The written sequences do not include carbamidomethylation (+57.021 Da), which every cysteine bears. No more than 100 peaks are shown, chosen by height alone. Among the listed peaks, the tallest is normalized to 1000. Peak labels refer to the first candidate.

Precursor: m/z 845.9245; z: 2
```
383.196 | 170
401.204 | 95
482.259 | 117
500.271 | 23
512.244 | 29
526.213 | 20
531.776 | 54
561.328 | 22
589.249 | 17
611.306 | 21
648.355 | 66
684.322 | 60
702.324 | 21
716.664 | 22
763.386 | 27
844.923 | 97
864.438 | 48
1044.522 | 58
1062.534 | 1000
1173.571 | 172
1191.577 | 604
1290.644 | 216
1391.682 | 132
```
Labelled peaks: 561.328 y5 | 648.355 y6 | 763.386 y7 | 864.438 y8 | 1062.534 y10 | 531.776 y10(2+) | 1191.577 y11 | 1290.644 y12 | 1391.682 y13 | 401.204 b4 | 500.271 b5 | 1044.522 y10-H2O | 1173.571 y11-H2O | 383.196 b4-H2O | 482.259 b5-H2O | 611.306 b6-H2O | 589.249 internal-PTTDSS
ID: AVETVEPTTDSSIVDK
Reliability: 99%
Chemical formula: C71H119N17O30 | Theoretical neutral mass: 1689.8309 Da | Precursor mass error: +2.1 ppm | Explained intensity: 92% | Measured neutral mass: 1689.834 Da

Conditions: The specimen is from Arabidopsis thaliana. For digestion, trypsin was used. For these measurements the instrument was Q Exactive.